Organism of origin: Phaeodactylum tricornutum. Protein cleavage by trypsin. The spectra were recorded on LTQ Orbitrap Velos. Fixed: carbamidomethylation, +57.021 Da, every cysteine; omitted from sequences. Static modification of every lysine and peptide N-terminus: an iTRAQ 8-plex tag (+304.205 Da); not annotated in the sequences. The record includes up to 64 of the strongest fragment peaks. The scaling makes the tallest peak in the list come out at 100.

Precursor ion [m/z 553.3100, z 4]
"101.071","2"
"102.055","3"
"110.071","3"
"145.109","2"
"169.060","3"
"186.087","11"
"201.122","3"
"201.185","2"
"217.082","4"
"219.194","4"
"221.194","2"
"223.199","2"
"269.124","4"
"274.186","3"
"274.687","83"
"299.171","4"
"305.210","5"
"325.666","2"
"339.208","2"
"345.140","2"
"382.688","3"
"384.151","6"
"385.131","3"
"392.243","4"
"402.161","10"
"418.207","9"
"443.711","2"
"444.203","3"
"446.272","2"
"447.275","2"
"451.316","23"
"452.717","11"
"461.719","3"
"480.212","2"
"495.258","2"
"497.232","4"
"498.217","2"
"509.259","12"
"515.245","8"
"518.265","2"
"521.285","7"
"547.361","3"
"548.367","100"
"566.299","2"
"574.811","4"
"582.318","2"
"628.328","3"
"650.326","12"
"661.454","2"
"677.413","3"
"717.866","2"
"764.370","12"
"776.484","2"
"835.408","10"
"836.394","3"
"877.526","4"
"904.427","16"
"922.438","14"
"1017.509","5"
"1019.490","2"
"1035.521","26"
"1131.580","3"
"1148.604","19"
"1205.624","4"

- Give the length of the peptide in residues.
  Number of residues: 15.

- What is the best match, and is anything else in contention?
  SEENASLIGQTDIPK 99%

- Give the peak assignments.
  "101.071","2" imm Q
"102.055","3" imm E
"110.071","3" unassigned
"145.109","2" unassigned
"169.060","3" unassigned
"186.087","11" internal NA
"201.122","3" internal SL
"201.185","2" unassigned
"217.082","4" internal TD
"219.194","4" unassigned
"221.194","2" unassigned
"223.199","2" unassigned
"269.124","4" unassigned
"274.186","3" unassigned
"274.687","83" y2^2
"299.171","4" internal IGQ
"305.210","5" tag ion
"325.666","2" unassigned
"339.208","2" unassigned
"345.140","2" internal QTD
"382.688","3" unassigned
"384.151","6" unassigned
"385.131","3" unassigned
"392.243","4" b1
"402.161","10" internal ENAS
"418.207","9" unassigned
"443.711","2" unassigned
"444.203","3" unassigned
"446.272","2" unassigned
"447.275","2" unassigned
"451.316","23" y1
"452.717","11" unassigned
"461.719","3" unassigned
"480.212","2" unassigned
"495.258","2" unassigned
"497.232","4" unassigned
"498.217","2" unassigned
"509.259","12" unassigned
"515.245","8" unassigned
"518.265","2" unassigned
"521.285","7" b2
"547.361","3" unassigned
"548.367","100" y2
"566.299","2" unassigned
"574.811","4" unassigned
"582.318","2" unassigned
"628.328","3" unassigned
"650.326","12" b3
"661.454","2" y3
"677.413","3" unassigned
"717.866","2" unassigned
"764.370","12" b4
"776.484","2" y4
"835.408","10" b5
"836.394","3" unassigned
"877.526","4" y5
"904.427","16" b6-18
"922.438","14" b6
"1017.509","5" b7-18
"1019.490","2" unassigned
"1035.521","26" b7
"1131.580","3" b8-17
"1148.604","19" b8
"1205.624","4" b9

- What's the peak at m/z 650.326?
  The peak at m/z 650.326 is b3: the first 3 residues (SEE), charge 1+.

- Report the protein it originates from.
  Uncharacterized protein (PTTT1_LOCUS12891, A0A8J9S1Z5), residues 221 to 235.

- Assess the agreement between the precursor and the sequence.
  The theoretical m/z is 553.3086, which gives an error of +2.6 ppm.

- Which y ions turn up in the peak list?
  y1, y2, y3, y4 and y5.